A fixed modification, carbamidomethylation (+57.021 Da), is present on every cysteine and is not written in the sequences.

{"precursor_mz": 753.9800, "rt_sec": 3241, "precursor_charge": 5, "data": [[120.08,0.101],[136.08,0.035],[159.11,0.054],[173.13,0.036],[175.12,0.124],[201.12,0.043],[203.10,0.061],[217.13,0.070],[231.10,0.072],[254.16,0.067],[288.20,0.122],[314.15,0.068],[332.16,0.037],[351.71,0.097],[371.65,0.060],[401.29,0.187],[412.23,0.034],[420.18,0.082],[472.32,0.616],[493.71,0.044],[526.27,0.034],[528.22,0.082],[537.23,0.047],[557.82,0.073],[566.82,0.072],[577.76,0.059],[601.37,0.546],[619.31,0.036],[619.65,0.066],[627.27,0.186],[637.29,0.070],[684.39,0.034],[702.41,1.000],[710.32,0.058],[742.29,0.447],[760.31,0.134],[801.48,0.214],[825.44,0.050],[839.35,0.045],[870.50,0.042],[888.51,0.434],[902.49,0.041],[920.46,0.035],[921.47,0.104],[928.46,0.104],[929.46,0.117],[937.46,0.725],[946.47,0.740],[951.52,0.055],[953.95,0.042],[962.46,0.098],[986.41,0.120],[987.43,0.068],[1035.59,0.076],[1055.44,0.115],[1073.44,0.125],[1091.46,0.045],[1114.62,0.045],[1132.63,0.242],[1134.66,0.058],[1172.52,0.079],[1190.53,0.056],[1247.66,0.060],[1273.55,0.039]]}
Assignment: [Acetyl]-PRTVGQEKKGYFEDRRPSANCDPFSVTEALIR
Assignment confidence: good
Theoretical neutral mass: 3764.8693 Da | Precursor error: -1.5 ppm | Share of listed intensity explained: 52% | Bond coverage: 11 of 31 | Source protein: Glutamine synthetase (GLUL, P15104) | Location: 326-357 | Organism: Homo sapiens | Neutral mass: 3764.864 Da
Fragment ions: y1 at 175.12, y2 at 288.20, y3 at 401.29, y4 at 472.32, y5 at 601.37, y6 at 702.41, y6²⁺ at 351.71, y7 at 801.48, y8 at 888.51, y9 at 1035.59, y10 at 1132.63, y10²⁺ at 566.82, y11 at 1247.66, y8-H2O at 870.50, y10-H2O at 1114.62, y10-H2O²⁺ at 557.82, b8-NH3 at 921.47, TV-CO internal at 173.13, TV internal at 201.12, TE-CO internal at 203.10, TE internal at 231.10, RP internal at 254.16, PFS-H2O internal at 314.15, PFS internal at 332.16, RPSA internal at 412.23, imm F at 120.08, imm Y at 136.08

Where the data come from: Source organism: Homo sapiens. Method used for fragmentation: HCD.